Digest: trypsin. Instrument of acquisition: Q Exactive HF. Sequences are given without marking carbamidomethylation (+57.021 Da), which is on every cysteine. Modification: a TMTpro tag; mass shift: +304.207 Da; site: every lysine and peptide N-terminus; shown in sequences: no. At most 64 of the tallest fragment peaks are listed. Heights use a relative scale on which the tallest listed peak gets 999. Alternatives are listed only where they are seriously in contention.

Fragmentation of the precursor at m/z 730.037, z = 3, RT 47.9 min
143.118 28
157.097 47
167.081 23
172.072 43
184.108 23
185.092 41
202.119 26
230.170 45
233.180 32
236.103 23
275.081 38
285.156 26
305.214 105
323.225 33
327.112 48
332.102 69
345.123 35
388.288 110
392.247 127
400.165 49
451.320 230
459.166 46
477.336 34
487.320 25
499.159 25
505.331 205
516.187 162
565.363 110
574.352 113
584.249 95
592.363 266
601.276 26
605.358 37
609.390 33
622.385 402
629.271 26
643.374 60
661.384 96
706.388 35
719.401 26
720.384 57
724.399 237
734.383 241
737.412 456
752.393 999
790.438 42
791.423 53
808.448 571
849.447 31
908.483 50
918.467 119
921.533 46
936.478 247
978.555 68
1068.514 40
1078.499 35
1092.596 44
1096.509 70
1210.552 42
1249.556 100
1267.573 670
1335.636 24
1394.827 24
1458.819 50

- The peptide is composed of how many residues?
  It contains 15 residues.

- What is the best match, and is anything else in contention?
  SISCPSCNGLADGNK 0.99

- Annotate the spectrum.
  157.097 = int PS-CO; 167.081 = int PS-H2O; 172.072 = int NG; 185.092 = int PS; 275.081 = int CN; 285.156 = int NGL; 305.214 = whole tag; 327.112 = int SCP-H2O; 332.102 = int CNG; 345.123 = int SCP; 392.247 = b1; 451.320 = y1; 459.166 = int PSCN; 477.336 = a2; 487.320 = b2-H2O; 505.331 = b2; 516.187 = int PSCNG; 565.363 = y2; 574.352 = b3-H2O; 592.363 = b3; 605.358 = y3-NH3; 622.385 = y3; 629.271 = int PSCNGL; 719.401 = y4-H2O; 720.384 = y4-NH3; 724.399 = a4; 734.383 = b4-H2O; 737.412 = y4; 752.393 = b4; 790.438 = y5-H2O; 791.423 = y5-NH3; 808.448 = y5; 849.447 = b5; 908.483 = a6; 918.467 = b6-H2O; 921.533 = y6; 936.478 = b6; 978.555 = y7; 1068.514 = a7; 1078.499 = b7-H2O; 1092.596 = y8; 1096.509 = b7; 1210.552 = b8; 1249.556 = b9-H2O; 1267.573 = b9

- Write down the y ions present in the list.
  y1, y2, y3, y4, y5, y6, y7 and y8.

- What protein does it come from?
  Teneurin transmembrane protein 4 (Tenm4, A0ABK0LJN5), residues 1309 to 1323; the same sequence is also encoded elsewhere (other genes: 1).

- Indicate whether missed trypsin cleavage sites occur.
  Missed cleavages: none.